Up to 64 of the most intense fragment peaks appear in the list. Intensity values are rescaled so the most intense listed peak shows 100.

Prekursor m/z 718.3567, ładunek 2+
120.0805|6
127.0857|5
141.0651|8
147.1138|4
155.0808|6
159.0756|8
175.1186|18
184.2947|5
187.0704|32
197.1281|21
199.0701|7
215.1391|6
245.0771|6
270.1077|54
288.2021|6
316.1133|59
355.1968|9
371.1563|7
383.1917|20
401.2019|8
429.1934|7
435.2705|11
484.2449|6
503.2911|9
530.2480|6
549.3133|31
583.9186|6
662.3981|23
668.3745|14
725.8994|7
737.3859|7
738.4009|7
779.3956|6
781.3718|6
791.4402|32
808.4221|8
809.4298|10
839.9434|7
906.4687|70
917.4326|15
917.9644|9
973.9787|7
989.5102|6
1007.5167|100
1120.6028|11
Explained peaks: [(175.1186, "y1 +R"), (288.2021, "y2 +L"), (435.2705, "y3 +F"), (549.3133, "y4 +N"), (662.3981, "y5 +I"), (791.4402, "y6 +E"), (906.4687, "y7 +D"), (1007.5167, "y8 +T"), (1120.6028, "y9 +L"), (187.0704, "b2 +AD"), (316.1133, "b3 +T(+27.99)"), (429.1934, "b4 +L"), (530.2480, "b5 +T"), (989.5102, "y8-H2O"), (159.0756, "a2"), (401.2019, "a4"), (197.1281, "internal LT-H2O"), (215.1391, "internal LT"), (245.0771, "internal DT(+27.99)"), (120.0805, "F immonium")]
Candidate: ADT(+27.99)LTDEINFLR
Posterior probability: 85%
Runners-up: (+27.99)-ADTLTDEINFLR 5%
Localization is not certain.
Theoretical neutral mass: 1434.6991 Da
Precursor mass error: -0.2 ppm
Cleavages seen: 10 of 11
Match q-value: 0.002
Order not shown by the fragments: A1-D2

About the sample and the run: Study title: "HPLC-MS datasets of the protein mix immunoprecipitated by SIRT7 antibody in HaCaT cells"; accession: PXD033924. In terms of species, the sample is from Homo sapiens. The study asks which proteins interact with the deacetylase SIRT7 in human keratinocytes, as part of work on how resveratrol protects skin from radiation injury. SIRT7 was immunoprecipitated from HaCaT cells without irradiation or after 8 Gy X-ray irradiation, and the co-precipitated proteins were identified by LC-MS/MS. Sample details: strain: HaCaT; material: keratinocyte cell lysate; medium: DMEM with 10% fetal bovine serum. Proteolytic enzyme: trypsin. Fragmentation by HCD; spectra measured on Orbitrap Fusion.